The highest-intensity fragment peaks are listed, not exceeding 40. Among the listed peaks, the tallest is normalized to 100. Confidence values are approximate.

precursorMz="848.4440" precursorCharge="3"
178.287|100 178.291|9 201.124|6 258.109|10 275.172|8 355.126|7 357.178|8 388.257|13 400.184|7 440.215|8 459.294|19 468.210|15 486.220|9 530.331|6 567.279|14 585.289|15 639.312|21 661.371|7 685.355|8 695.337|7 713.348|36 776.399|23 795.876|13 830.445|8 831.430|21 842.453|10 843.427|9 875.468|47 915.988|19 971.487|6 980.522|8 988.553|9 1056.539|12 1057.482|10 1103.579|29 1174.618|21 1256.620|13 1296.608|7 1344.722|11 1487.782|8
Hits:
  EQDLVQPFVE(+14.02)GLADIVDMAAIQK (good)
Modifications: methylation on E10; Elemental formula: C113H183N27O37S; Precursor mass error: +4.4 ppm; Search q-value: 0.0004; Organism: Escherichia coli; Measured neutral mass: 2542.310 Da; Order not fixed by the main ion series: E1-Q2, D3-L4, P7-V9, Q22-K23
Peak identities:
b(2) 258.11
y(2) 275.17
b(3)-H2O 355.13
internal-QDL 357.18
y(3) 388.26
y(4) 459.29
b(4)-H2O 468.21
b(4) 486.22
y(5) 530.33
b(5)-H2O 567.28
b(5) 585.29
y(6) 661.37
a(6) 685.36
b(6)-H2O 695.34
b(6) 713.35
y(7) 776.40
y(8) 875.47
y(17)++ 915.99
y(9) 988.55
b(9) 1056.54
y(10) 1103.58
y(11) 1174.62
b(11) 1256.62
y(13) 1344.72
y(14) 1487.78

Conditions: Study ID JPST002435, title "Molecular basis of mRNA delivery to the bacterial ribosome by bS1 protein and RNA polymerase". The sample was prepared from Escherichia coli. Experimental condition: fraction: peptide SEC fraction 6. Proteins were subjected to digestion with trypsin. How were the spectra acquired? On Orbitrap Fusion Lumos, using HCD.